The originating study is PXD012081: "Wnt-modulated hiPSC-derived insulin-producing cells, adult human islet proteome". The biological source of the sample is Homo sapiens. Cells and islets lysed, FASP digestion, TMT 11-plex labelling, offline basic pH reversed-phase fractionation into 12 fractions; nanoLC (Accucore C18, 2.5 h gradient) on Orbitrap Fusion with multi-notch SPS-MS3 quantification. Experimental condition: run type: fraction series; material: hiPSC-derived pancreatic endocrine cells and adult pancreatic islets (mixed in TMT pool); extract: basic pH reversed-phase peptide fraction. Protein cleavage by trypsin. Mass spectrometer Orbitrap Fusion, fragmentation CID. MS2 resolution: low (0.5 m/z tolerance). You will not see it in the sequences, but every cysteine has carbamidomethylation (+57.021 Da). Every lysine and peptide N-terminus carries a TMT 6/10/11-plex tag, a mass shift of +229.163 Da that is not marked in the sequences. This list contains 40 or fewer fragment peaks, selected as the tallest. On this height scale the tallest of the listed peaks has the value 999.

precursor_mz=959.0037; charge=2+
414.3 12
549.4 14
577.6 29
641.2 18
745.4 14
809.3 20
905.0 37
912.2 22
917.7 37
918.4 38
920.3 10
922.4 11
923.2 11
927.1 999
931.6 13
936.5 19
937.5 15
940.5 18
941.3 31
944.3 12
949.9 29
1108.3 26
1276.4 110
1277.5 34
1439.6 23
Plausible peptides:
1. TM[Oxidation]YPAPVTSSVYLSR	highly likely
Molecular formula: C83[13C]4H138N19[15N]O26S
Calculated monoisotopic mass: 1915.9916 Da
Cleavages seen: 4 of 14
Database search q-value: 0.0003
Peaks accounted for:
  809.3 b5
  912.2 y8
  949.9 precursor-H2O++
  1108.3 y10
  1276.4 y12
  1277.5 y12 isotope
  1439.6 y13